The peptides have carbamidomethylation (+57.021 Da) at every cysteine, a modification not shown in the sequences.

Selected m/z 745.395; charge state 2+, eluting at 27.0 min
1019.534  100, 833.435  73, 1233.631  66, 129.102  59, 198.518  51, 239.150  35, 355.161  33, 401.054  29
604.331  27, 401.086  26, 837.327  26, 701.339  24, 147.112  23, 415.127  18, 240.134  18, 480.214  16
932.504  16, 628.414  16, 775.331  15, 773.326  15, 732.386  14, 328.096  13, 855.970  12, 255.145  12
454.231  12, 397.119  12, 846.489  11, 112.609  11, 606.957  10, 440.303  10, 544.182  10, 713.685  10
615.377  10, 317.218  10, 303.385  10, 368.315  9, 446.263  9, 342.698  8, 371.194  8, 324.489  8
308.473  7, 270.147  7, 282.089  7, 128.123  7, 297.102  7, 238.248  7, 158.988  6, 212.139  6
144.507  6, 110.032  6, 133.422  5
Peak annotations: {"y_1 +K": 147.112, "y_3 +GI": 317.218, "y_4 +E": 446.263, "y_6 +SA": 604.331, "y_7 +Q": 732.386, "y_8 +T": 833.435, "y_9 +V": 932.504, "y_10 +S": 1019.534, "y_12 +DV": 1233.631, "y_1-H2O": 129.102, "b_2-H2O": 239.150, "b_2-NH3": 240.134, "b_3-NH3": 355.161, "b_4-NH3": 454.231, "b_7-NH3 2+": 371.194}
Proposed peptide: QKDVSVTQSAEGIK (99%)
PTMs: none
Elemental formula: C62H108N18O24
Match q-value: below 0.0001
Order not shown by the fragments: Q1-K2, D3-V4, S9-A10, G12-I13

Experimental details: Sample origin: Schistosoma mansoni. The sample: material: esophageal fragment of adult worm; time: adult, 45 days after mouse infection. The protease here was trypsin. MS instrument: Q Exactive HF.